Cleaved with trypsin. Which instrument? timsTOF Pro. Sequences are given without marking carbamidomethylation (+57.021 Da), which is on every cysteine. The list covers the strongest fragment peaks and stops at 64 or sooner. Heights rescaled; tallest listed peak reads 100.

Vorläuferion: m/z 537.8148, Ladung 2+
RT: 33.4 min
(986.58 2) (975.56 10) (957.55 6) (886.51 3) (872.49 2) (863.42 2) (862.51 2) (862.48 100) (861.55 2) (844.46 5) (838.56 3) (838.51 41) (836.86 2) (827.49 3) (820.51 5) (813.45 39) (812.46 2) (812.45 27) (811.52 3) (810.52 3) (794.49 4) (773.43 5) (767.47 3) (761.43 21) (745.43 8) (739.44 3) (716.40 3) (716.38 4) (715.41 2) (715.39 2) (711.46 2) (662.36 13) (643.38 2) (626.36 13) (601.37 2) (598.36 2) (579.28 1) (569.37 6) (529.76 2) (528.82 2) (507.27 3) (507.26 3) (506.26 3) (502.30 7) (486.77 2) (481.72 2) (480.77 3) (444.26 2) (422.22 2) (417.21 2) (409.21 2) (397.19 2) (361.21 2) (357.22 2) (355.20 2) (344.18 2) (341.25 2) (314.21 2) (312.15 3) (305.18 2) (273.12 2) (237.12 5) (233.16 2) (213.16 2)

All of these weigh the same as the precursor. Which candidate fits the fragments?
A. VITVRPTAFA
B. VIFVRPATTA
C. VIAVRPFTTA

A = VITVRPTAFA. How many b and y ions match? 12 for A, 4 for B and 3 for C.

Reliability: 0.99
Peak annotations:
- 237.12: y2
- 409.21: y4
- 506.26: y5
- 662.36: y6
- 761.43: y7
- 862.48: y8
- 975.56: y9
- 213.16: b2
- 314.21: b3
- 569.37: b5
- 767.47: b7
- 838.51: b8
- 844.46: y8-H2O
- 957.55: y9-H2O
- 820.51: b8-H2O
- 810.52: a8
- 528.82: prec-H2O^2+
- 357.22: internal TVR
- 417.21: internal PTAF